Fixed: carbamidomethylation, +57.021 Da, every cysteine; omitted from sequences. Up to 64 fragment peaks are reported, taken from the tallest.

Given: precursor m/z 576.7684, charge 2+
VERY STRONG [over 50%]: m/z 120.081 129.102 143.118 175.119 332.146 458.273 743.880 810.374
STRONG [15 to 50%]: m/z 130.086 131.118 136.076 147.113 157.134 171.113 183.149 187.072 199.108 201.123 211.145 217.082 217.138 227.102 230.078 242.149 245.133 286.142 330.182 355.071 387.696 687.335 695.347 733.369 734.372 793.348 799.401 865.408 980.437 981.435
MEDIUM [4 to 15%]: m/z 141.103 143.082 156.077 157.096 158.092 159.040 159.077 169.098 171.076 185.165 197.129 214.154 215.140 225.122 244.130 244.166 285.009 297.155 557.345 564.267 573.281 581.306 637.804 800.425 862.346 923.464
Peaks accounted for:
y1: 175.12
y5: 581.31
y6: 695.35
y7: 810.37
y8: 923.46
b1: 159.04
b2: 230.08
y1-NH3: 158.09
y7-NH3: 793.35
immonium F: 120.08
Interpretation: [+43.0058]-DAIDNSFATR (confidence 85%)
Modified residues: carbamylation on the N-terminus | Theoretical neutral mass: 1151.5207 Da | Bonds covered: 6 of 9 | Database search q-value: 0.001

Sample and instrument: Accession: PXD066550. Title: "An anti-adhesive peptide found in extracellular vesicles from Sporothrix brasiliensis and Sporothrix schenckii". The sample derives from Sporothrix sp. The digest was prepared with trypsin. Tandem mass spectra were obtained on Orbitrap Exploris 480 by means of HCD fragmentation.